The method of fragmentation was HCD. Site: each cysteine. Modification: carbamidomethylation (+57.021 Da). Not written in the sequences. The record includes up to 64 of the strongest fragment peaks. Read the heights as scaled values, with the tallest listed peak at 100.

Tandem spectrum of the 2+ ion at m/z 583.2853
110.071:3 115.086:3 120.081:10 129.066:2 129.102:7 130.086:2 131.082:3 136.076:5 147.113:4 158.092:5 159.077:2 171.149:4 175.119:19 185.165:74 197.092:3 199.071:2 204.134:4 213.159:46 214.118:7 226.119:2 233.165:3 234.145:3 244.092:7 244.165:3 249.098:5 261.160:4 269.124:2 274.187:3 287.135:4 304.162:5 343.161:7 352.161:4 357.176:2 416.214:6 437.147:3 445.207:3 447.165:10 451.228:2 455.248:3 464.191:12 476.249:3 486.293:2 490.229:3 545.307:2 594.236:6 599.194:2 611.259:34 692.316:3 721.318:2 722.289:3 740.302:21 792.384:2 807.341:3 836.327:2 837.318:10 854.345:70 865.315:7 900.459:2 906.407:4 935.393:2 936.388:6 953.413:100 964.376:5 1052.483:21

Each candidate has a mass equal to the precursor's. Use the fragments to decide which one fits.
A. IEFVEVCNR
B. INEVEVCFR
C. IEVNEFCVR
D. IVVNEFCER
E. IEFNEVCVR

Chosen: D (IVVNEFCER). Series b and y, matched ions: 2 for A, 3 for B, 3 for C, 9 for D and 3 for E.

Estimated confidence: confident
Peak annotations:
ion	m/z
imm. F	120.081
y_1-NH3	158.092
y_1	175.119
a_2	185.165
b_2	213.159
int. VN	214.118
int. NE	244.092
y_2-NH3	287.135
y_2	304.162
int. VNE	343.161
int. EFC	437.147
y_3-NH3	447.165
y_3	464.191
int. VNEF	490.229
y_4-NH3	594.236
y_4	611.259
y_5-H2O	722.289
y_5	740.302
y_6-H2O	836.327
y_6-NH3	837.318
y_6	854.345
y_7-NH3	936.388
y_7	953.413
y_8	1052.483